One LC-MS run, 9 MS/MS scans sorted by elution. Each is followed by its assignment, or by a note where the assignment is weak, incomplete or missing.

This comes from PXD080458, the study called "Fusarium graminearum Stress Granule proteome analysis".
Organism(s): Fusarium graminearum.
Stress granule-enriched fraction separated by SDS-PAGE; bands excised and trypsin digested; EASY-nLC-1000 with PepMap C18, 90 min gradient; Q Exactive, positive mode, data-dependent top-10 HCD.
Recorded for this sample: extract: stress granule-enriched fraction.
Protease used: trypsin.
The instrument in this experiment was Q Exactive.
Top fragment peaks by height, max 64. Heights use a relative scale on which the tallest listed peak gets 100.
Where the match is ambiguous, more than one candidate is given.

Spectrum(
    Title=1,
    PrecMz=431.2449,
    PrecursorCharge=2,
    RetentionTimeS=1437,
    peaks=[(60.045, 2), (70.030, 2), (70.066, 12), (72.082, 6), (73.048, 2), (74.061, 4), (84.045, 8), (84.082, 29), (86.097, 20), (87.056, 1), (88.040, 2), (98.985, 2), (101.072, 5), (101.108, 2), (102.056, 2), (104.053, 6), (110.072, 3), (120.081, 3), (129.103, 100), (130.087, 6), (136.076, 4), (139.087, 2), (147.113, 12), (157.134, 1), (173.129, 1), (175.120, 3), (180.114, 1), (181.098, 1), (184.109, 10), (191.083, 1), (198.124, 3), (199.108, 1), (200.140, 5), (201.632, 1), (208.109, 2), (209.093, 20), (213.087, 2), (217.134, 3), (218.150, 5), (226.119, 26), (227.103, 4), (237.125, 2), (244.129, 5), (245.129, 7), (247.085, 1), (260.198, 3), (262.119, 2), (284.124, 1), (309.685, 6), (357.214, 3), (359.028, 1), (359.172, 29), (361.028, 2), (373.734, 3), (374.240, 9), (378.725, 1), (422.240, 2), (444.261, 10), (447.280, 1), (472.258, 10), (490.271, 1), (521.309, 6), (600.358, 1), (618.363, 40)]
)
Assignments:
70.066  imm P
84.082  imm K-NH3
86.097  imm L/I
87.056  imm N
88.040  a_1
101.108  imm K
120.081  imm F
129.103  y_1-H2O
130.087  y_1-NH3
147.113  y_1
226.119  b_2-H2O
227.103  b_2-NH3
244.129  b_2
260.198  y_2
309.685  y_5^2
357.214  y_3-NH3
359.172  internal PFN
373.734  y_6^2
374.240  y_3
422.240  precursor-H2O^2
472.258  internal PFNI
521.309  y_4
618.363  y_5
Best candidate: DKPFNIK
Est. probability: 95%
Precursor error: -0.4 ppm
Source protein: Rho GDP-dissociation inhibitor (FUG_LOCUS337095, A0A2H3HAJ3)
Residues: 92-98

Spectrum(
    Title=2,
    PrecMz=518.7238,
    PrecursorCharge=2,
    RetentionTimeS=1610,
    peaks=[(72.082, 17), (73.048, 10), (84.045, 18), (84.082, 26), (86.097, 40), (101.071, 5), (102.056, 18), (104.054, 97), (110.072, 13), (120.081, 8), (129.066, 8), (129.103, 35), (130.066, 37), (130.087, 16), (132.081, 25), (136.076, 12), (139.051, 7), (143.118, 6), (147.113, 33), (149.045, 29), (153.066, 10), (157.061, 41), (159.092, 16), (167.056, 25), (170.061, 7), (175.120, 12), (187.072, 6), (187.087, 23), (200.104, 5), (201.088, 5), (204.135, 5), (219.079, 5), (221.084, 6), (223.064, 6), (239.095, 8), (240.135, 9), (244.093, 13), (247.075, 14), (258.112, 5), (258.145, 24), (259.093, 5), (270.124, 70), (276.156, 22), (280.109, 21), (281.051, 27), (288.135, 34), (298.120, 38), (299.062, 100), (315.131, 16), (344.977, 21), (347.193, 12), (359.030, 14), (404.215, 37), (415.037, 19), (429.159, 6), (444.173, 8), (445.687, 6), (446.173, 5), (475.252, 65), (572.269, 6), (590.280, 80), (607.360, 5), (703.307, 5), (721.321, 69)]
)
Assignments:
84.045  imm E-H2O
84.082  imm K-NH3
101.071  internal AG-CO
102.056  a_1
104.054  imm M
129.066  internal AG
129.103  y_1-H2O
130.087  y_1-NH3
147.113  y_1
159.092  imm W
187.072  internal DA
200.104  internal AGA
201.088  internal AE
219.079  internal MD-CO
244.093  internal DAG
247.075  internal MD
258.145  y_2-H2O
276.156  y_2
288.135  a_2
298.120  b_2-H2O
315.131  internal DAGA
347.193  y_3
404.215  y_4
429.159  b_3-H2O
445.687  y_8-NH3^2
475.252  y_5
572.269  y_6-H2O
590.280  y_6
703.307  y_7-H2O
721.321  y_7
Best candidate: EWMDAGAEK
Est. probability: 99%
Precursor error: -0.1 ppm
Source protein: 1-(5-phosphoribosyl)-5-[(5-phosphoribosylamino)methylideneamino] imidazole-4-carboxamide isomerase (MDCFG202_LOCUS12309, A0A2H3HTY9)
Residues: 92-100

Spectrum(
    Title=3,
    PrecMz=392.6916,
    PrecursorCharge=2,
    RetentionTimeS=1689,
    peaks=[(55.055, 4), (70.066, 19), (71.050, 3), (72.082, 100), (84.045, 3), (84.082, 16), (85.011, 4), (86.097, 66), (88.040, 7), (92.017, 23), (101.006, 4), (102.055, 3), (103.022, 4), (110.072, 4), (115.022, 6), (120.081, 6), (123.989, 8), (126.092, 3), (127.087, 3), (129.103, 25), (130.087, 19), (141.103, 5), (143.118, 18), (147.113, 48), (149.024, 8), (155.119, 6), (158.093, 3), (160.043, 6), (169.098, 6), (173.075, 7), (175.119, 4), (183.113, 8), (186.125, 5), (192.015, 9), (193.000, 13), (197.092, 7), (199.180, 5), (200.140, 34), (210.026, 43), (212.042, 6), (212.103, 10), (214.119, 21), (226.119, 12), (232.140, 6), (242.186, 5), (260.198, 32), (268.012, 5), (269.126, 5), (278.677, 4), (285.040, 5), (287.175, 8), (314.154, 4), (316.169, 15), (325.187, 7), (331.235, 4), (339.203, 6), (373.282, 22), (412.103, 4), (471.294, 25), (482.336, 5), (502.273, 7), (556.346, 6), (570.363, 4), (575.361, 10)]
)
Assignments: no assignments
Best candidate: unknown

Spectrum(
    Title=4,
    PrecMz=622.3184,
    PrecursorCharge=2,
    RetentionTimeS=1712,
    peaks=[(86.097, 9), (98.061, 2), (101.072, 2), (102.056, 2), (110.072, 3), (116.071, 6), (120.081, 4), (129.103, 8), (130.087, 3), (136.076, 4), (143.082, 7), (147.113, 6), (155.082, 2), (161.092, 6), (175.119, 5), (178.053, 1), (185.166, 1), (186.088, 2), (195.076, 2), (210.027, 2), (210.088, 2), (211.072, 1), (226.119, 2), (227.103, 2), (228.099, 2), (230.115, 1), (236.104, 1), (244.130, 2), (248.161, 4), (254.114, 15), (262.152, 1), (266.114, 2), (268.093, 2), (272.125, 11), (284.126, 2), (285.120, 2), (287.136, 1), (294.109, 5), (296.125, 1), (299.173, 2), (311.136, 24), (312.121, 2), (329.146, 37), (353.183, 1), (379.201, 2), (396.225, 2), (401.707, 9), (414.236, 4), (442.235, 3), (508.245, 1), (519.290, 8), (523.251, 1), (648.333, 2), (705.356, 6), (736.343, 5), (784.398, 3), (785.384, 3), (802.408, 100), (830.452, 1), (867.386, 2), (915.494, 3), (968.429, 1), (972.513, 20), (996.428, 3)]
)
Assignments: no assignments
Best candidate: no confident match

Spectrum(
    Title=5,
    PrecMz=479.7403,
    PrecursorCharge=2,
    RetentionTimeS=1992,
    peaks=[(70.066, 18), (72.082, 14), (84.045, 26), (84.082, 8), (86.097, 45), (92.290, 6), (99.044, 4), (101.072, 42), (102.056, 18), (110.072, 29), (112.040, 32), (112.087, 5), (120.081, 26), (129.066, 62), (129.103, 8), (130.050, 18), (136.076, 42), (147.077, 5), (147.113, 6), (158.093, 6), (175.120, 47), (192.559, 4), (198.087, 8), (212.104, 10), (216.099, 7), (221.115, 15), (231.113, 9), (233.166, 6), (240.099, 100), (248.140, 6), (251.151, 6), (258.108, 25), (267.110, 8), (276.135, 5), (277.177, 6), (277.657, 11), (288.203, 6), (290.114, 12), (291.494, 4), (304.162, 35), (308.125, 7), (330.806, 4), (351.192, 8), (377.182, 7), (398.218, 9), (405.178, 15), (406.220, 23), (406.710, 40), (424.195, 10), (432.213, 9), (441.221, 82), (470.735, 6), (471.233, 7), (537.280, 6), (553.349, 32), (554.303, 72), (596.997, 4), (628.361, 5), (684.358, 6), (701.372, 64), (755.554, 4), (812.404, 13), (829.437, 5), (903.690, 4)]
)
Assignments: no assignments
Best candidate: no peptide assigned

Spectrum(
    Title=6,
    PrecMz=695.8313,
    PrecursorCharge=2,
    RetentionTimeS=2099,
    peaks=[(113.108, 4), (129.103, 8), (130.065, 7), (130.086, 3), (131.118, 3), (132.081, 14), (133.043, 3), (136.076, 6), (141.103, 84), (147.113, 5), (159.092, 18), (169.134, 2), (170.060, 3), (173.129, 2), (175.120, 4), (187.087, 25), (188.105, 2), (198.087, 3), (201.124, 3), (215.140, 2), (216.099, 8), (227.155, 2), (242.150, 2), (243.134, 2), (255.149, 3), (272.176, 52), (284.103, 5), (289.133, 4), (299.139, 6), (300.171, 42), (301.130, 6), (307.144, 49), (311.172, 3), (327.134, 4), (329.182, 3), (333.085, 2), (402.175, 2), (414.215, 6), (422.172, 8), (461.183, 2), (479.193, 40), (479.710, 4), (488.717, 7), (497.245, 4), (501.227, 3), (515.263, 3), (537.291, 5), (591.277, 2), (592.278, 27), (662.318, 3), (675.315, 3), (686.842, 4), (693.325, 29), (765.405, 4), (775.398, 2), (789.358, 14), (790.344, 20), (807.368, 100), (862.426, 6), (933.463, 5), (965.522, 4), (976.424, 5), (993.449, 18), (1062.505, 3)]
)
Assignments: no assignments
Best candidate: no confident match

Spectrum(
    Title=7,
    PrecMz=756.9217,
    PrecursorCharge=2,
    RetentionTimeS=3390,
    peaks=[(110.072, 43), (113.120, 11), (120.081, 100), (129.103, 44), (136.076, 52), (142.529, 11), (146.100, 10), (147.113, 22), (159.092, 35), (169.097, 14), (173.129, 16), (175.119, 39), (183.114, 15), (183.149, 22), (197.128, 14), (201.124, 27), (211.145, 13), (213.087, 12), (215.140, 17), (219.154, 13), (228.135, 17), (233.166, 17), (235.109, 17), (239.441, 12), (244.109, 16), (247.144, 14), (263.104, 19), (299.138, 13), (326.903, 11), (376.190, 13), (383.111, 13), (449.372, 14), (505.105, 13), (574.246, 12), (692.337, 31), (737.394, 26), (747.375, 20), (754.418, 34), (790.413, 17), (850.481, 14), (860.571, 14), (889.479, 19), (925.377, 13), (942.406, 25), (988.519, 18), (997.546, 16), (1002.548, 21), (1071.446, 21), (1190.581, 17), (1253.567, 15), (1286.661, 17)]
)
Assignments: no assignments
Best candidate: no reliable match

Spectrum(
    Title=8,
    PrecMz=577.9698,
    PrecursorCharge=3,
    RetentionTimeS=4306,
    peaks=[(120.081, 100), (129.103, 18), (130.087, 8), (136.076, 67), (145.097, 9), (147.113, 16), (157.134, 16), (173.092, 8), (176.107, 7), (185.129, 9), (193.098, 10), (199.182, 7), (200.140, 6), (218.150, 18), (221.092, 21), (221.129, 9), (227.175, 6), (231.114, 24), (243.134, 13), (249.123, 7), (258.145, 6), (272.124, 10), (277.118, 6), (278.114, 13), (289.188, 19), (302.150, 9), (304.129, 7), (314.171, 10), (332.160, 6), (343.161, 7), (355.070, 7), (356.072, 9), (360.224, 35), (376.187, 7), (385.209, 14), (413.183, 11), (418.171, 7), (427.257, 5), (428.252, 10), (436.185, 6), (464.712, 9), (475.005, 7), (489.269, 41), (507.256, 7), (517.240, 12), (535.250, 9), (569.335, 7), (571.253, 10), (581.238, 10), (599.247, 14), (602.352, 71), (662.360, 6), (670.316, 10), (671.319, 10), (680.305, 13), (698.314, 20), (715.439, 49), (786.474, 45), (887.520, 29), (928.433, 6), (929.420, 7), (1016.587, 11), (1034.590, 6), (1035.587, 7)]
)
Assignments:
120.081  imm F
129.103  y_1-H2O
130.087  y_1-NH3
136.076  imm Y
145.097  y_3^2
147.113  y_1
157.134  internal AL-CO
173.092  internal TA
185.129  internal AL
193.098  a_2
199.182  internal LL-CO
200.140  y_2-H2O
218.150  y_2
221.092  b_2
221.129  internal FT-CO
227.175  internal LL
231.114  internal FT-H2O
243.134  internal LE
249.123  internal FT
258.145  internal TGV
272.124  internal EAA
278.114  b_3
289.188  y_3
314.171  internal LEA
343.161  internal EAAA
360.224  y_4
385.209  internal LEAA
427.257  internal ALLE
489.269  y_5
571.253  a_6
581.238  b_6-H2O
599.247  b_6
602.352  y_6
670.316  a_7
680.305  b_7-H2O
698.314  b_7
715.439  y_7
786.474  y_8
887.520  y_9
1016.587  y_10-H2O
1034.590  y_10
1035.587  y_10 M+1
Best candidate: YGGYTGVFTALLEAAAK
Est. probability: 90%
Precursor error: -0.2 ppm

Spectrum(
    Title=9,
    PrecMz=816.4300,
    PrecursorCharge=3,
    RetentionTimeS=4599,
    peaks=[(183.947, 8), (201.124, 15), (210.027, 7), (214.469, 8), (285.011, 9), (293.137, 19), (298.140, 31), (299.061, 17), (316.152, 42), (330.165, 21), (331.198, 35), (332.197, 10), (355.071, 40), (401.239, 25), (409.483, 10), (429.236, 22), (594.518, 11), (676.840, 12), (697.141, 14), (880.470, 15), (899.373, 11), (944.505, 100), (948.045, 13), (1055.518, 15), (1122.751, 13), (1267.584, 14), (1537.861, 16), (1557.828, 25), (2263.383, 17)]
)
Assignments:
201.124  b_2
298.140  b_3-H2O
316.152  b_3
330.165  internal TDL
331.198  y_3
401.239  a_4
429.236  b_4
944.505  y_17^2
Best candidate: VTDLMPPGVEMLSLMINFKPSK
Est. probability: 60%